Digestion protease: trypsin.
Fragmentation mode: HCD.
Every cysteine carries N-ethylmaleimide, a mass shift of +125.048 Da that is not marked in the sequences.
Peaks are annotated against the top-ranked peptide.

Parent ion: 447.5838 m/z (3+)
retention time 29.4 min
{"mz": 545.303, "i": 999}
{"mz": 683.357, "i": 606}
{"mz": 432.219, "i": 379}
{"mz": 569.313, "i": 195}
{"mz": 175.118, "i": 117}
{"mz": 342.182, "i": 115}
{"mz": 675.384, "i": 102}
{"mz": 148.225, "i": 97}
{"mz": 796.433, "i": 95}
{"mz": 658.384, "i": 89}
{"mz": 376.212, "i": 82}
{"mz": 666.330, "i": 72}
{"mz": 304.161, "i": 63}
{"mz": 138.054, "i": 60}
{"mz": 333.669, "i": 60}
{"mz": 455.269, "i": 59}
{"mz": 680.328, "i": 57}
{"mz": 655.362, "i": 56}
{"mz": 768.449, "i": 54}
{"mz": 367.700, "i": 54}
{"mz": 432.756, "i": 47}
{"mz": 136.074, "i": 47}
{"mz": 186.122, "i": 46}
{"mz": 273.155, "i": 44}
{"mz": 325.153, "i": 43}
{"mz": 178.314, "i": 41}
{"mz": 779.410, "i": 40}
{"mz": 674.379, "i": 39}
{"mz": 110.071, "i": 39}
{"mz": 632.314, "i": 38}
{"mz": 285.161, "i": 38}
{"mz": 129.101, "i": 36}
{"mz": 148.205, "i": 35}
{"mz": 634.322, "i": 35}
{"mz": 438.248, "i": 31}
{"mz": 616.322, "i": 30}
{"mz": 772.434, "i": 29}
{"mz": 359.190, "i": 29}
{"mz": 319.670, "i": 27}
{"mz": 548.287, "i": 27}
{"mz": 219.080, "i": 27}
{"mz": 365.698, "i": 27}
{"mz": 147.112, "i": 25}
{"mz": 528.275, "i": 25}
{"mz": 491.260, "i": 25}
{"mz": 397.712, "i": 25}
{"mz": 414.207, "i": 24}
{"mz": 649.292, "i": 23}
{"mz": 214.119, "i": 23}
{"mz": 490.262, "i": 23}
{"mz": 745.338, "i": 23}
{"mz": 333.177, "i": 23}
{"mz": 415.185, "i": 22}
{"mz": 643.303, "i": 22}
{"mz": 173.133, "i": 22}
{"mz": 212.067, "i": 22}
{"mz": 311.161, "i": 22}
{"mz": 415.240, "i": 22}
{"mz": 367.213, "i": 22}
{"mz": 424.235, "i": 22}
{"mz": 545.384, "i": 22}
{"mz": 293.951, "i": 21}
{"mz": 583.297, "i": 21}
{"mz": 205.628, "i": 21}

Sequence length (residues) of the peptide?
It has 11 residues.

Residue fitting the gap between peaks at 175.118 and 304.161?
The observed gap, 129.043, agrees with the residue mass of glutamate (E), 129.043.

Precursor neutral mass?
1339.730 Da, calculated as (m/z − 1.00728) × 3.

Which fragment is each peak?
175.12 is y1+ +R; 304.16 is y2+ +E; 432.22 is y3+ +Q; 545.30 is y4+ +I; 273.16 is y4++; 658.38 is y5+ +I; 772.43 is y6+ +N; 455.27 is b4+; 569.31 is b5+ +N; 285.16 is b5++; 683.36 is b6+ +N; 342.18 is b6++; 796.43 is b7+ +I; 414.21 is y3-H2O+; 528.28 is y4-NH3+; 438.25 is b4-NH3+; 666.33 is b6-NH3+; 333.18 is b6-H2O++; 333.67 is b6-NH3++; 779.41 is b7-NH3+; 655.36 is a6+; 768.45 is a7+; 186.12 is internal VN-CO; 214.12 is internal VN

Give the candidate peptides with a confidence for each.
QRAVNNIIQER, 99%

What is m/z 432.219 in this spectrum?
m/z 432.219 is due to y3+, that is, the last 3 residues (QER), charge 1+.